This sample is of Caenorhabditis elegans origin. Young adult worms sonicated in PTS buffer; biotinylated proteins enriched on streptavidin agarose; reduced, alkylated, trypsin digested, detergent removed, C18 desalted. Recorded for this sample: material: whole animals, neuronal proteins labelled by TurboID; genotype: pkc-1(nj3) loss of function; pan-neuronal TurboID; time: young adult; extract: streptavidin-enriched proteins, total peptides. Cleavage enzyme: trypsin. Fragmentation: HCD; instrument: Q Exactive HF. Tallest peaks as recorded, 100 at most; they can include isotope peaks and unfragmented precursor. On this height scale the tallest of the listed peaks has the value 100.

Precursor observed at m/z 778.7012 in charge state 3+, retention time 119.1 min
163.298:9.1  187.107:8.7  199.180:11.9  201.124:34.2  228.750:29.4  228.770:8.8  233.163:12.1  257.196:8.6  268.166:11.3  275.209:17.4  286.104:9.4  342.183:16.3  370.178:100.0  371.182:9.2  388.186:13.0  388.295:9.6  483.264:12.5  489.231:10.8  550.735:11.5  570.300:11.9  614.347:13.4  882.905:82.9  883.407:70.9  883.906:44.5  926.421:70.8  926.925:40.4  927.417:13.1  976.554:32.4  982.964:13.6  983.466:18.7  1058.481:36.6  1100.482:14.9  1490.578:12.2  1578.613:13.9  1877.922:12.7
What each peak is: {"275.209": "y2 +KK", "388.295": "y3 +I", "882.905": "y14^2", "926.421": "y15^2 +S", "982.964": "y16^2 +L", "370.178": "b3 +C[+39.9949]II", "483.264": "b4 +L", "570.300": "b5 +S", "257.196": "y2-18", "342.183": "a3", "201.124": "internal-LS", "371.182": "b3 13C", "883.407": "y14^2 13C", "883.906": "y14^2 13C2", "926.925": "y15^2 13C", "983.466": "y16^2 13C"}
Proposed peptide: C[+39.9949]IILSPFC[+57.0215]GRPDC[+57.0215]EEEIKK
Estimated probability: 0.40
Precursor neutral mass: 2333.082 Da